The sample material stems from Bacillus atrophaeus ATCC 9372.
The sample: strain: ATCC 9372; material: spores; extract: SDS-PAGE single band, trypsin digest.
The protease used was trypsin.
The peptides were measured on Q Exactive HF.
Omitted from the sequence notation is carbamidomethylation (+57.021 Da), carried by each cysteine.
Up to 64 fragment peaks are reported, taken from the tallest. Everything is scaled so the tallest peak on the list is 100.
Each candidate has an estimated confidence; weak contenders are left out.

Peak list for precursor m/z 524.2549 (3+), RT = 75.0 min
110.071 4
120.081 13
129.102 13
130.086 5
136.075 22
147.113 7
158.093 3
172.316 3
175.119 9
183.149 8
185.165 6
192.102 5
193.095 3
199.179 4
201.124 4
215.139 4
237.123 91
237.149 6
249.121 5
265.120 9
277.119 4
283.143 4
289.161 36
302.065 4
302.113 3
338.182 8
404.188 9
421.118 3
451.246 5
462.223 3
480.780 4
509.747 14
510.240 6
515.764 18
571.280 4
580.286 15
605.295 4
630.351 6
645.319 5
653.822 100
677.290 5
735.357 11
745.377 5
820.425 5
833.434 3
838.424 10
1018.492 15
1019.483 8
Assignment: TYFEERDLIDGGR, probability 99%
Monoisotopic mass: 1569.7423 Da | Precursor error: +0.3 ppm | Matched intensity: 68% | Bond coverage: 10 of 12 | Protein match: Hydrolase (BATR1942_03200, A0ABM5LUK3) | Location: 97-109 | Order taken from the database: none
Annotation:
175.119,y(1)
289.161,y(3)
404.188,y(4)
630.351,y(6)
745.377,y(7)
451.246,y(8)++
515.764,y(9)++
580.286,y(10)++
653.822,y(11)++
735.357,y(12)++
265.120,b(2)
158.093,y(1)-NH3
571.280,y(10)-H2O++
645.319,y(11)-NH3++
237.123,a(2)
249.121,int FE-CO
277.119,int FE
120.081,imm. F
136.075,imm. Y